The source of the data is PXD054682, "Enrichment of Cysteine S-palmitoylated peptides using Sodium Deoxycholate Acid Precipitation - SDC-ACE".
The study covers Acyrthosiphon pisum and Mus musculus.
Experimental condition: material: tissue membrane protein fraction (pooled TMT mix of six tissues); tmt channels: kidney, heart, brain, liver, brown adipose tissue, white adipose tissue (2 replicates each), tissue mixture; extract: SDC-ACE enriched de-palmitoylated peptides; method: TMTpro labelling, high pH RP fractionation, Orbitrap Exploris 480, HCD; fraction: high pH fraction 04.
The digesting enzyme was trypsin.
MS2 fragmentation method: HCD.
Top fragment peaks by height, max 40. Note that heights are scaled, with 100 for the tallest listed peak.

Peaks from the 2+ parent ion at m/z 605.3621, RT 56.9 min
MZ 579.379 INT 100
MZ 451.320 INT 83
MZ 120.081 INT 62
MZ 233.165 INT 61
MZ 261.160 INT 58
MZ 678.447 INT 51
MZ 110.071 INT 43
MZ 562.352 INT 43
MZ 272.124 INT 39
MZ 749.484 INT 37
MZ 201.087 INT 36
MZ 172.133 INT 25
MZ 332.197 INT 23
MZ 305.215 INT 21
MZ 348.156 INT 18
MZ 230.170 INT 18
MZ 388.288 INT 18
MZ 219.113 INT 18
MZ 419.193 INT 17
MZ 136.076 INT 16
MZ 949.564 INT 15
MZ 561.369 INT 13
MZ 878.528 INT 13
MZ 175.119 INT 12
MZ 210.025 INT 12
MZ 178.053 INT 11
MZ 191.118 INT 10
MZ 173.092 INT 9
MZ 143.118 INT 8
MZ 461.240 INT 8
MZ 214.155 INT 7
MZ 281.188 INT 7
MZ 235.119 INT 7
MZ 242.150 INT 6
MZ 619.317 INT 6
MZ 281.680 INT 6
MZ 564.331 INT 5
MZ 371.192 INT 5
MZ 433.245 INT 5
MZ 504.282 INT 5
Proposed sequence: LFAEAVQK(tmtpro) - very high, 99%
Calculated mass: 1208.7090 Da
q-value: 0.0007
Precursor neutral mass: 1208.710 Da
Fragment matches:
451.32: y1 +K(tmtpro)
579.38: y2 +Q
678.45: y3 +V
749.48: y4 +A
878.53: y5 +E
949.56: y6 +A
261.16: b2 +LF
332.20: b3 +A
461.24: b4 +E
561.37: y2-H2O
562.35: y2-NH3
233.17: a2
433.25: a4
173.09: AE-CO internal
191.12: FA-CO internal
201.09: AE internal
219.11: FA internal
272.12: AEA internal
348.16: FAE internal
371.19: AEAV internal
419.19: FAEA internal
120.08: immonium F
305.22: cleaved tag